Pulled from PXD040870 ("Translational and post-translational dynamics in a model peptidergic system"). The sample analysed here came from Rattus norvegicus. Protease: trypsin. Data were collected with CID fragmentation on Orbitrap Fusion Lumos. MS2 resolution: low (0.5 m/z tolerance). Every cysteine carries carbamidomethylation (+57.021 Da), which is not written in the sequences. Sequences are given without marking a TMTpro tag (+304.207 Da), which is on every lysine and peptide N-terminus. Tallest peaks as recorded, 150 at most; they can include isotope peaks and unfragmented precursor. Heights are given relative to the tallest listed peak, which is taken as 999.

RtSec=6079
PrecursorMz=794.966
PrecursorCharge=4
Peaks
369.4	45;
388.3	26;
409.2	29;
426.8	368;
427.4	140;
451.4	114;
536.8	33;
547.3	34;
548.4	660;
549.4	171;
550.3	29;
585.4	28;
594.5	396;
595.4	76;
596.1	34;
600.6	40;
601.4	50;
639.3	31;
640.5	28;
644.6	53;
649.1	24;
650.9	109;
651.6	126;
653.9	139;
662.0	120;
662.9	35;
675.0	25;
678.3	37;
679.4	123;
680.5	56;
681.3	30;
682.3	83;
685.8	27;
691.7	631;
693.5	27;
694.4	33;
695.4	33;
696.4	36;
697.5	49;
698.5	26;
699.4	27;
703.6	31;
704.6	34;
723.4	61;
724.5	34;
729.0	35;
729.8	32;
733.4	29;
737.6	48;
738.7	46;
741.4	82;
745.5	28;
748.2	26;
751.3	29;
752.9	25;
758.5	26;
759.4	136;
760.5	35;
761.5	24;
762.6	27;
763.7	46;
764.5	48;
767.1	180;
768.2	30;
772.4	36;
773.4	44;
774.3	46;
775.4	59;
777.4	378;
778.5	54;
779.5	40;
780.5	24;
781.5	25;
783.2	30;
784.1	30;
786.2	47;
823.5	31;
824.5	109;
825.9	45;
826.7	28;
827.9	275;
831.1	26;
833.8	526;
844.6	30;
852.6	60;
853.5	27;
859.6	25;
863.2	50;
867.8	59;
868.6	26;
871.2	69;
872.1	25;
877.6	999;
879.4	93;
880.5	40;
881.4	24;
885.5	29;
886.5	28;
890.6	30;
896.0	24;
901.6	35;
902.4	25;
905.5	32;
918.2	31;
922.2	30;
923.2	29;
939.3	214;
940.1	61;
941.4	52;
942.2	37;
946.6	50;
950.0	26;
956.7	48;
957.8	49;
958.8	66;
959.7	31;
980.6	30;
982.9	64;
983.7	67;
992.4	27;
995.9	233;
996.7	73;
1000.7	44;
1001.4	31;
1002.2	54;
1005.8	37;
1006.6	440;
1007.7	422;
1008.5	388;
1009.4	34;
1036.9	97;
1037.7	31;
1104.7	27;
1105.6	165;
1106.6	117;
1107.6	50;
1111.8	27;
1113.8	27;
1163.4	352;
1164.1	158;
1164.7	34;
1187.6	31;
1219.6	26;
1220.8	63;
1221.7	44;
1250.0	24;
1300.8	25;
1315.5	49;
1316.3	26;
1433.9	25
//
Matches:
1. KN[Deamidated]GYDLPEKLPESLMPK (confidence 0.99)
Formula: C120[13C]28H242N24[15N]8O40S
Calculated monoisotopic mass: 3175.8309 Da
Cleavages seen: 10 of 16
Precursor neutral mass: 3175.835 Da
Explained peaks:
  451.4 y1
  548.4 y2
  679.4 y3
  879.4 y5
  1105.6 y7
  939.3 y11 2+
  995.9 y12 2+
  1163.4 y15 2+
  737.6 b1
  852.6 b2
  426.8 b2 2+
  1187.6 b5
  594.5 b5 2+
  1300.8 b6
  650.9 b6 2+
  653.9 b9 3+
  1036.9 b10 2+
  691.7 b10 3+
  767.1 b12 3+
  833.8 b14 3+
  877.6 b15 3+
  824.5 a2
  549.4 y2 13C
  680.5 y3 13C
  853.5 b2 13C
  880.5 y5 13C
  1106.6 y7 13C